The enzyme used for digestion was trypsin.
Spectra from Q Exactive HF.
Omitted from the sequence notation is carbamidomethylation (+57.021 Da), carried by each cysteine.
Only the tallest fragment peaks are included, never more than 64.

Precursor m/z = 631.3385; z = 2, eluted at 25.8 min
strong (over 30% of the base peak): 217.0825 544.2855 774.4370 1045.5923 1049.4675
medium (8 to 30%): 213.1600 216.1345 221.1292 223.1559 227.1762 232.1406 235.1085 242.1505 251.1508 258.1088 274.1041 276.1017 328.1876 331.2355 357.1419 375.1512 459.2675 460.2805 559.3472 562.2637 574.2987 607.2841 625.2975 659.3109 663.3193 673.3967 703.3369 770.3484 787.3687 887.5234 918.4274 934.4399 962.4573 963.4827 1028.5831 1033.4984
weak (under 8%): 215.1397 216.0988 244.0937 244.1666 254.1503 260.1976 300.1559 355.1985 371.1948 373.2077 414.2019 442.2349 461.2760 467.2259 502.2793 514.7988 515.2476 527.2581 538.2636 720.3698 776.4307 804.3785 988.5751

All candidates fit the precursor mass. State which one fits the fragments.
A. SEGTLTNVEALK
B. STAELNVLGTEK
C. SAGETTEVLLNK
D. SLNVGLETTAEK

It is A, SEGTLTNVEALK. Matched fragment ions of the b and y series: 12 for A, 0 for B, 2 for C and 0 for D.

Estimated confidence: 0.99
Identified fragments: 260.1976 = y2, 331.2355 = y3, 460.2805 = y4, 559.3472 = y5, 673.3967 = y6, 774.4370 = y7, 887.5234 = y8, 988.5751 = y9, 1045.5923 = y10, 217.0825 = b2, 274.1041 = b3, 375.1512 = b4, 357.1419 = b4-H2O, 300.1559 = int. VEA, 373.2077 = int. GTLT, 414.2019 = int. NVEA